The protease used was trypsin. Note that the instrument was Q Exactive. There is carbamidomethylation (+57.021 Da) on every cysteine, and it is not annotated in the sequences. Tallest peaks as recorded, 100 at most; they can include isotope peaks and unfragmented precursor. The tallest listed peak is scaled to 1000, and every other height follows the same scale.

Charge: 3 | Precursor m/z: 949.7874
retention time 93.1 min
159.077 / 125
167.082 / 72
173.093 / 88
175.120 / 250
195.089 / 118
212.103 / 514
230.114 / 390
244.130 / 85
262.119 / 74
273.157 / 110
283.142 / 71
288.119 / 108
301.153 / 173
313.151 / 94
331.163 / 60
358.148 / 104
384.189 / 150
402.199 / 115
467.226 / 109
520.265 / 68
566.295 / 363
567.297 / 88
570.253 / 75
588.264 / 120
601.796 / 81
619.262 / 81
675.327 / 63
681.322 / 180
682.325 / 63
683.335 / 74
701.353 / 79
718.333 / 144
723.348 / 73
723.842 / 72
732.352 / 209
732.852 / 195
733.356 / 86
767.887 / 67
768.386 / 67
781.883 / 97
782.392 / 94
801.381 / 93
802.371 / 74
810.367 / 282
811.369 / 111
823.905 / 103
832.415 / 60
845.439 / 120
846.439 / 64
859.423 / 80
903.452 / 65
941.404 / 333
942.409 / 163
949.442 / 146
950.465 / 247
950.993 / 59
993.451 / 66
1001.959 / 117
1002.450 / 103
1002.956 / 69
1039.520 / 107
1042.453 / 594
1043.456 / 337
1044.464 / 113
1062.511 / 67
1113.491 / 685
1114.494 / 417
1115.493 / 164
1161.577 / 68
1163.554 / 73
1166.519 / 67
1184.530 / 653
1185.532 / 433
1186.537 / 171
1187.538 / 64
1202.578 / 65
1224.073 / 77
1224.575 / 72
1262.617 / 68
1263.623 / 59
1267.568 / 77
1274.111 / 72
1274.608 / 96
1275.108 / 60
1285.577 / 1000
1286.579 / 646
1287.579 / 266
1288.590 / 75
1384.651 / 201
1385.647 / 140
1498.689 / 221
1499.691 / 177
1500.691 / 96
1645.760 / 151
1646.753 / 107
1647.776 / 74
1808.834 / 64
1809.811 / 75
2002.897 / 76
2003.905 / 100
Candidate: ASAATGEIK[Methyl]GH[Oxidation]YFNVTAGTMEDVYER (40%)
Neutral mass: 2846.340 Da
Ions assigned: [(175.120, "y1"), (467.226, "y3"), (566.295, "y4"), (681.322, "y5"), (810.367, "y6"), (941.404, "y7"), (1042.453, "y8"), (159.077, "b2"), (230.114, "b3"), (301.153, "b4"), (402.199, "b5"), (588.264, "b7"), (701.353, "b8"), (903.452, "b18++"), (212.103, "b3-H2O"), (283.142, "b4-H2O"), (384.189, "b5-H2O"), (570.253, "b7-H2O"), (683.335, "b8-H2O"), (273.157, "a4"), (244.130, "AAT internal"), (288.119, "TGE internal"), (331.163, "SAAT internal"), (567.297, "y4 isotope"), (682.325, "y5 isotope"), (811.369, "y6 isotope"), (942.409, "y7 isotope"), (1043.456, "y8 isotope"), (1044.464, "y8 2nd isotope")]